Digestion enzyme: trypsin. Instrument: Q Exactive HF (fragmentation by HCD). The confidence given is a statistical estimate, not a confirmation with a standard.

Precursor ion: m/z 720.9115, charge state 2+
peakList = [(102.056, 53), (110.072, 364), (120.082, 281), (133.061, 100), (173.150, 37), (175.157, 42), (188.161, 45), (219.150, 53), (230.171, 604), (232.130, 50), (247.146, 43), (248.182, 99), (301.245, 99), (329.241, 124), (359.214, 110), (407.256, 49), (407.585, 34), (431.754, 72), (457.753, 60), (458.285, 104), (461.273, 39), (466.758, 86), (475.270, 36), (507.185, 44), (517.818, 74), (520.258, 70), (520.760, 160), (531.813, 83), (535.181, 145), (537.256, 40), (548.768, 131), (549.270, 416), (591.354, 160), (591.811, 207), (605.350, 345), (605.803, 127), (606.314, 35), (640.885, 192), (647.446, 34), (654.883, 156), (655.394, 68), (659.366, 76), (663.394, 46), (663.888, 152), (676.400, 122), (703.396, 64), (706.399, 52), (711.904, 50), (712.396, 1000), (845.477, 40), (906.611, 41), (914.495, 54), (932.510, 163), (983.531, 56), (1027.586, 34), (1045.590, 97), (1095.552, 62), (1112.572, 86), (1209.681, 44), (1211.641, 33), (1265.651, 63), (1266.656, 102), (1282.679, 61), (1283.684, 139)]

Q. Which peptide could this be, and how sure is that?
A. (tmt)-VEFTRSLFVN
Match confidence: 99%
Alternatives: none close

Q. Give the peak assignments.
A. [(712.396, "precursor-NH3++"), (230.171, "intact tag"), (605.350, "b3"), (120.082, "imm(F)"), (932.510, "b6-NH3"), (654.883, "b9++"), (329.241, "b1"), (458.285, "b2"), (133.061, "y1"), (301.245, "a1"), (1045.590, "b7-NH3"), (1112.572, "y9"), (466.758, "b6-NH3++"), (531.813, "b7++"), (431.754, "b5++"), (1095.552, "y9-NH3"), (983.531, "y8"), (219.150, "internal FV-CO"), (102.056, "imm(E)"), (706.399, "b4"), (711.904, "precursor-H2O++"), (232.130, "y2"), (1209.681, "b8"), (247.146, "internal FV"), (845.477, "b5-NH3"), (475.270, "b6++")]